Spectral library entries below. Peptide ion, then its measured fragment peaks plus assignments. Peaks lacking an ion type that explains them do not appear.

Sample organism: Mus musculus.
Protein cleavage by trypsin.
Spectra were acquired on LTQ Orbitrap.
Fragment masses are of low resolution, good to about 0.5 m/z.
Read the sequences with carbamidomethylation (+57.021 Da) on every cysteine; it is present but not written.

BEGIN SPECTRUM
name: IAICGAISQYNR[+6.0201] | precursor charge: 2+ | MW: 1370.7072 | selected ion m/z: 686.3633
mz	RA	Ion
673.2	1000	y5
586.2	495	y4 or b6
594.3	452	y10++
914.4	401	y8
786.2	372	y6
1074.3	367	y9
458.2	265	y3 or b4
537.9	188	y9++
677.5	133	precursor-H2O++
674.3	124	y5 13C
857.3	120	y7
1077.4	93	b10
1075.4	66	y9 13C
295.3	64	y2
915.4	57	y8 13C
1187.5	54	y10
787.4	51	y6 13C
515.1	44	b5
END SPECTRUM
ID confidence: 99%